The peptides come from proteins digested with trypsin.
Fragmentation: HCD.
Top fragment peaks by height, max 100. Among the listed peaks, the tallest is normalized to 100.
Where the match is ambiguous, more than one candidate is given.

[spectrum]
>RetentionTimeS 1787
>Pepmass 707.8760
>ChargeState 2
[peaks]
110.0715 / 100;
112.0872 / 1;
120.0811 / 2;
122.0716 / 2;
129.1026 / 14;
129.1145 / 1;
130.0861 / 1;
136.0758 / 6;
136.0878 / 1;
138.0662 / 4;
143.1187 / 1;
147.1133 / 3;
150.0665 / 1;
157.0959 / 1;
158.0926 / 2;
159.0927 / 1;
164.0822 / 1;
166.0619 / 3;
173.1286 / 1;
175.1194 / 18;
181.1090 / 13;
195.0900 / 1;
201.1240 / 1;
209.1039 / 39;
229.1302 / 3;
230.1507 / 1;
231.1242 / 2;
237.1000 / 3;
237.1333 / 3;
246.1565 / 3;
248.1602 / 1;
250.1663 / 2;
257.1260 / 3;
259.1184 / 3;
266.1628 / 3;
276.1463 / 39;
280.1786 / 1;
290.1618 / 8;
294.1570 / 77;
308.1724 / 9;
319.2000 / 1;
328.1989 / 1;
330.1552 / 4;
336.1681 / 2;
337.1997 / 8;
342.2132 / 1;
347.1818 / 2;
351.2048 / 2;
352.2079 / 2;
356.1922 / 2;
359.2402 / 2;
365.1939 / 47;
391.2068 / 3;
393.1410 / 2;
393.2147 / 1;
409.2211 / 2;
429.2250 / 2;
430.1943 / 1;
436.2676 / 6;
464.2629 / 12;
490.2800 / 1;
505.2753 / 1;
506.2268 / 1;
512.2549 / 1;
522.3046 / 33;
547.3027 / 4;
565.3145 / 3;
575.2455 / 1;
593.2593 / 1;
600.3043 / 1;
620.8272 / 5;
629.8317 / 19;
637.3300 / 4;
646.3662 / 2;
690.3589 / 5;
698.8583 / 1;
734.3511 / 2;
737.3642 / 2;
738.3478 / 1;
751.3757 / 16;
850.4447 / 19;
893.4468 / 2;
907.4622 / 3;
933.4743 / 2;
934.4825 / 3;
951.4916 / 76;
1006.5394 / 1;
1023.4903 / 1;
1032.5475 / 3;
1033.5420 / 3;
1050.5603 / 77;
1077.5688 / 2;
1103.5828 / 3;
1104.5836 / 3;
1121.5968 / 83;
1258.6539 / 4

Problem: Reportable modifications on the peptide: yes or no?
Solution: The answer is no.

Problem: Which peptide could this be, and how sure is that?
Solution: GVHAVTVNDYLAR (99%)

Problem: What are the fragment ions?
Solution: 110.0715: H immonium; 112.0872: R-NH3 immonium; 129.1026: a2+; 129.1145: R immonium; 136.0758: Y immonium; 157.0959: b2+; 158.0926: y1-NH3+; 173.1286: internal VT-CO; 175.1194: y1+; 181.1090: internal HA-CO; 201.1240: internal VT; 209.1039: internal HA; 229.1302: y2-NH3+; 237.1333: internal VH; 246.1565: y2+; 266.1628: a3+; 276.1463: b3-H2O+; 294.1570: b3+; 308.1724: internal VHA; 337.1997: a4+; 342.2132: y3-NH3+; 347.1818: b4-H2O+; 359.2402: y3+; 365.1939: b4+; 393.1410: internal NDY; 409.2211: internal HAVT; 430.1943: internal TVND; 436.2676: a5+; 464.2629: b5+; 505.2753: y4-NH3+; 506.2268: internal NDYL; 522.3046: y4+; 547.3027: b6-H2O+; 565.3145: b6+; 620.8272: b12++; 629.8317: y11++; 637.3300: y5+; 646.3662: b7-H2O+; 734.3511: y6-NH3+; 751.3757: y6+; 850.4447: y7+; 893.4468: b9+; 933.4743: y8-H2O+; 951.4916: y8+; 1032.5475: y9-H2O+; 1033.5420: y9-NH3+; 1050.5603: y9+; 1103.5828: y10-H2O+; 1104.5836: y10-H2O+ M+1; 1121.5968: y10+; 1258.6539: y11+

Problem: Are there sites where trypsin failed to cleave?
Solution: Count: 0.